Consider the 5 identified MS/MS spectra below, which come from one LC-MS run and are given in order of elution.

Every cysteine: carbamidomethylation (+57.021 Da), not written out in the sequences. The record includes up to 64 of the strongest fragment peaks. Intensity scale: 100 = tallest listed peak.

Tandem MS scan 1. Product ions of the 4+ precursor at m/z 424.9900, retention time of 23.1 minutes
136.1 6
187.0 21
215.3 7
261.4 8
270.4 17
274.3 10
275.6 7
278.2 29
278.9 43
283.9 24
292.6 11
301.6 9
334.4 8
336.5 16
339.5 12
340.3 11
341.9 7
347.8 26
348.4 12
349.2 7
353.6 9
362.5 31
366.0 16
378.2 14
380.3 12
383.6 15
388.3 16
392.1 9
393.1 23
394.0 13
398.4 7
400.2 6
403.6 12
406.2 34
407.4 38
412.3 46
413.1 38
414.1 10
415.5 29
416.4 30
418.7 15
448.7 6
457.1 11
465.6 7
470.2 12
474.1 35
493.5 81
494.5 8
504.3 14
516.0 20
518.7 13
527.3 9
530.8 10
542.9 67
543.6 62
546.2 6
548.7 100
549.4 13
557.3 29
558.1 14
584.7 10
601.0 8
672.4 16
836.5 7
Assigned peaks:
y2+ 278.2
y3+ 407.4
y6+ 672.4
y9++ 493.5
y10++ 557.3
b3+ 400.2
b8++ 457.1
b13+++ 474.1
y2-NH3+ 261.4
y4-NH3+ 527.3
Putative peptide: K[Label:13C(6)]HQALQAEIAGHEPR[Label:13C(6)] [0.90]
Protein match: Spectrin alpha chain, non-erythrocytic 1 (Sptan1, P16546); Species: Mus musculus; Measured neutral mass: 1695.931 Da; Residues the ladder does not order: K1-Q3, A4-L5, A7-E8, A10-H12, P14-R15

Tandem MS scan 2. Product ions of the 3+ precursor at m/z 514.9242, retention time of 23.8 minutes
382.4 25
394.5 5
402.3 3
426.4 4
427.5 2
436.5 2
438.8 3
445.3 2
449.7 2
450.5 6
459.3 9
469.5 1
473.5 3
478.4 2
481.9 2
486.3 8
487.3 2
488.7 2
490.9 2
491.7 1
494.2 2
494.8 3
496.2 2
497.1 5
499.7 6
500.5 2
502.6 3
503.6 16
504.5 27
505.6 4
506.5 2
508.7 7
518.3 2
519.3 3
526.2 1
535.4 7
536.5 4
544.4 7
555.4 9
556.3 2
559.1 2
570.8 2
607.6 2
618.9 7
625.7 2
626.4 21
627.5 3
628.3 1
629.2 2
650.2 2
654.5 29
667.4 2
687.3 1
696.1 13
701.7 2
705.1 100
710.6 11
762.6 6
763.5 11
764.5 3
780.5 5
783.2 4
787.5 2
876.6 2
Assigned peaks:
y3+ 426.4
y4+ 555.4
y5+ 626.4
y6+ 763.5
y7+ 876.6
y7++ 438.8
y8++ 504.5
y10++ 618.9
y11++ 654.5
y12++ 705.1
b6+ 667.4
b7+ 780.5
b8++ 459.3
b9++ 494.8
y12-H2O++ 696.1
b5-H2O+ 518.3
b5-NH3+ 519.3
y4+ isotope 556.3
y5+ isotope 627.5
y6+ isotope 764.5
Putative peptide: K[Label:13C(6)]TANDMIHAENMR[Label:13C(6)] [0.99]
Protein match: Moesin (Msn, P26041); Species: Mus musculus; Measured neutral mass: 1541.751 Da; Residues the ladder does not order: N4-D5, N11-R13

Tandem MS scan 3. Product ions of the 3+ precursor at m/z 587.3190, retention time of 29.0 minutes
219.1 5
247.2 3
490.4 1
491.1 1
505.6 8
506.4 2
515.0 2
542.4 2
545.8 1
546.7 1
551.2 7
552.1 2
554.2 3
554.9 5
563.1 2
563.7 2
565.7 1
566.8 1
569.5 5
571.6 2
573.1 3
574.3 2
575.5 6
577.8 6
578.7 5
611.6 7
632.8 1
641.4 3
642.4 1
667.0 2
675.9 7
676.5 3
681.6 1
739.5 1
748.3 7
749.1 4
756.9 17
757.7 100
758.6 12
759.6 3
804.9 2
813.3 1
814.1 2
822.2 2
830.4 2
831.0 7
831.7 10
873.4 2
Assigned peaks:
y6+ 641.4
y10++ 554.9
y11++ 611.6
y13++ 757.7
y13+++ 505.6
y14++ 831.0
b2+ 247.2
a2+ 219.1
y6+ isotope 642.4
Putative peptide: VFYELQHSDK[Label:13C(6)]PVGTK[Label:13C(6)] [0.99]
Protein match: Ubiquitin carboxyl-terminal hydrolase 7 (Usp7, Q6A4J8); Species: Mus musculus; Measured neutral mass: 1758.935 Da; Residues the ladder does not order: Y3-E4, Q6-D9, K10-K15

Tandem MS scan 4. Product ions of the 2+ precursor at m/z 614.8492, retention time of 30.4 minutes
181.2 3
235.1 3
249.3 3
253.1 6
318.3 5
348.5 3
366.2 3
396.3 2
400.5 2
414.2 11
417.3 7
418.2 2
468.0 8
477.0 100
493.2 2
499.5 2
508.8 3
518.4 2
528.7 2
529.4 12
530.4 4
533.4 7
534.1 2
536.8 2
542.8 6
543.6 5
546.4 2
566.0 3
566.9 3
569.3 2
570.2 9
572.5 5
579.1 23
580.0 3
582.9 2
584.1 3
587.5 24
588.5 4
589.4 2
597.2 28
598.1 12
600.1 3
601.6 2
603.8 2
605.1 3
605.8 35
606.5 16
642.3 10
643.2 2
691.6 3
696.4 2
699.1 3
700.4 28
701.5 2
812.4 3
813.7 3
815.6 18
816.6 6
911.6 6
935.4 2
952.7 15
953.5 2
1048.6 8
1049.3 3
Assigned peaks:
y1+ 181.2
y2+ 318.3
y3+ 417.3
y5+ 587.5
y6+ 700.4
y7+ 815.6
y8+ 952.7
y8++ 477.0
y9++ 533.4
b3+ 414.2
b4+ 529.4
b5+ 642.3
b7+ 812.4
b8+ 911.6
a2+ 249.3
parent-H2O++ 605.8
y3+ isotope 418.2
y5+ isotope 588.5
b5+ isotope 643.2
y6+ isotope 701.5
y7+ isotope 816.6
Putative peptide: YLHDLGIVHR[Label:13C(6)] [0.99]
Protein match: Calcium/calmodulin-dependent protein kinase type 1 (Camk1, Q91YS8); Species: Mus musculus; Measured neutral mass: 1227.684 Da; Residues the ladder does not order: G6-I7

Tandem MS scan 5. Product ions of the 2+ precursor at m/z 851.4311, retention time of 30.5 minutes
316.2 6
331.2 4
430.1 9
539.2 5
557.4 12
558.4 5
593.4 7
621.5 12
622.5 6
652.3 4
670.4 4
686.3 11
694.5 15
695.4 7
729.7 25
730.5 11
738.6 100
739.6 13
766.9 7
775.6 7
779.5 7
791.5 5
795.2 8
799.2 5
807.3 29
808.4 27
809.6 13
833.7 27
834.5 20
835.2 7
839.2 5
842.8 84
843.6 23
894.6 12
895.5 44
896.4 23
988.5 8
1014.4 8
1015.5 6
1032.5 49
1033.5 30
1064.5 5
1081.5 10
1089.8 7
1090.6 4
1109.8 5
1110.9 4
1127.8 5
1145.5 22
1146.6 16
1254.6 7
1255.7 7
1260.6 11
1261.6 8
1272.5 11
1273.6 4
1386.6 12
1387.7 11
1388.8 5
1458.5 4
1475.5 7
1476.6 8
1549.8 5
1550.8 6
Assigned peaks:
y2+ 316.2
y3+ 430.1
y4+ 593.4
y5+ 694.5
y7+ 895.5
y8+ 1032.5
y9+ 1145.5
y10+ 1260.6
y12+ 1475.5
y12++ 738.6
y13++ 795.2
b5+ 557.4
b6+ 670.4
b7+ 807.3
b8+ 894.6
b10+ 1109.8
b11+ 1272.5
b12+ 1386.6
b13+ 1549.8
y8-H2O+ 1014.4
b5-H2O+ 539.2
b6-H2O+ 652.3
b11-H2O+ 1254.6
b11-NH3+ 1255.7
a7+ 779.5
a10+ 1081.5
parent-H2O++ 842.8
b5+ isotope 558.4
y5+ isotope 695.4
y7+ isotope 896.4
y8+ isotope 1033.5
b10+ isotope 1110.9
y9+ isotope 1146.6
y10+ isotope 1261.6
b11+ isotope 1273.6
b12+ isotope 1387.7
y12+ isotope 1476.6
b13+ isotope 1550.8
Putative peptide: LISQDIHSNTYNYK[Label:13C(6)] [0.99]
Protein match: 60S ribosomal export protein NMD3 (Nmd3, Q99L48); Species: Mus musculus; Measured neutral mass: 1700.848 Da; Residues the ladder does not order: S3-Q4

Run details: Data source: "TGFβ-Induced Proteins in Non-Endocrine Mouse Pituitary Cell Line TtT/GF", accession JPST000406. The analysed material came from Mus musculus. Sample conditions: strain: TtT/GF; material: cultured cells; silac mix: vehicle (light) and TGFβ (heavy); fraction: fraction 16. Peptides were produced with trypsin as the protease. The peptides were measured on LTQ Orbitrap. MS2 resolution: low (0.5 m/z tolerance).